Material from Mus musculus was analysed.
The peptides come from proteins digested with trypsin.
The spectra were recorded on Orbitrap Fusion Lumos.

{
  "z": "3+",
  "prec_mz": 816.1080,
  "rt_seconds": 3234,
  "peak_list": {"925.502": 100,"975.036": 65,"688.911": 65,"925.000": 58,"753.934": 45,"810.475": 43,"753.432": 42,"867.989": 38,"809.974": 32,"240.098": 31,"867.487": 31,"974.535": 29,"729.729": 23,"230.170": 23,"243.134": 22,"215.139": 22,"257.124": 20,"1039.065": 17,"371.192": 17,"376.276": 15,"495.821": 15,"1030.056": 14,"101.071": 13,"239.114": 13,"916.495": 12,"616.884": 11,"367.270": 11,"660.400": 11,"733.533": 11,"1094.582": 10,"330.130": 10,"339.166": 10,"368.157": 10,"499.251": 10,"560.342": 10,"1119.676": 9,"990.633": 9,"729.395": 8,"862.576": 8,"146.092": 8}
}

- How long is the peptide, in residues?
  17 residues in total.

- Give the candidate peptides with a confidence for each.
  LEQQVDDLEGSLEQEK(tmt)K(tmt)
Match probability: 99%

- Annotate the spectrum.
  - immonium Q, 101.071
- a_2, 215.139
- cleaved tag, 230.170
- b_2, 243.134
- int. QQ, 257.124
- int. VDD, 330.130
- y_2²⁺, 367.270
- b_3, 371.192
- y_1, 376.276
- y_4²⁺, 495.821
- b_4, 499.251
- y_5²⁺, 560.342
- y_6²⁺, 616.884
- y_7²⁺, 660.400
- y_8²⁺, 688.911
- y_2, 733.533
- y_9²⁺, 753.432
- y_9²⁺ M+1, 753.934
- y_10²⁺, 809.974
- y_10²⁺ M+1, 810.475
- y_3, 862.576
- y_11²⁺, 867.487
- y_11²⁺ M+1, 867.989
- y_12-NH3²⁺, 916.495
- y_12²⁺, 925.000
- y_12²⁺ M+1, 925.502
- y_13²⁺, 974.535
- y_13²⁺ M+1, 975.036
- y_4, 990.633
- y_14-NH3²⁺, 1030.056
- y_5, 1119.676

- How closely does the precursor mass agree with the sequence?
  That is an error of +0.7 ppm, since the calculated m/z is 816.1074.

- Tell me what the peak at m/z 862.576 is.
  m/z 862.576, ion y_3, the last 3 residues (EKK), charge 1+.

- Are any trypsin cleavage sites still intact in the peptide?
  1 altogether: after K16.

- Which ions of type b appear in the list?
  b2, b3 and b4.